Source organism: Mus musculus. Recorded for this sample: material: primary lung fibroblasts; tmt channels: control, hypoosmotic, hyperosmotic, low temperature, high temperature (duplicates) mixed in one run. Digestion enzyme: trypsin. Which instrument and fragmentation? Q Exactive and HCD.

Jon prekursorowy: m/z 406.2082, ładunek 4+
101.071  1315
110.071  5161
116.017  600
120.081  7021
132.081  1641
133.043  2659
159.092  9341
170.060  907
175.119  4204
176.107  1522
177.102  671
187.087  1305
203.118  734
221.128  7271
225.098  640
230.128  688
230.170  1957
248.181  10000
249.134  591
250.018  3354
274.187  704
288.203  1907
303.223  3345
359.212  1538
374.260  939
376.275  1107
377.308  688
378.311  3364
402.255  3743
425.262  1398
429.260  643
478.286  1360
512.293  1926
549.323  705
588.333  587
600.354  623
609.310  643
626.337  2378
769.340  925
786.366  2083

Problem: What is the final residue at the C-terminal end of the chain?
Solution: R (arginine).

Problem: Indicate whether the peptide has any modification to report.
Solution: The answer is yes: a TMT 6/10/11-plex tag on the N-terminus and carbamidomethylation on C6.

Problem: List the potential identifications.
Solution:
1. [+229.1629]-TFTAWC[+57.0215]NSHLR (high)

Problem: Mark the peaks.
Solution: y1+ at 175.119; y2+ at 288.203; y3+ at 425.262; y4+ at 512.293; y5+ at 626.337; y6+ at 786.366; b2+ at 478.286; y5-NH3+ at 609.310; y6-NH3+ at 769.340; a1+ at 303.223; SH internal at 225.098; immonium H at 110.071; immonium F at 120.081; immonium C(cam) at 133.043; immonium W at 159.092; cleaved tag at 230.170

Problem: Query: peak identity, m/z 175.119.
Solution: m/z 175.119 represents y1+, namely the last residue (R), charge 1+.

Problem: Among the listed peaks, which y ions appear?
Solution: y1, y2, y3, y4, y5 and y6.

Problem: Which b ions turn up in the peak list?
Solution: b2.

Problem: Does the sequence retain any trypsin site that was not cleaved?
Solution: No missed cleavages.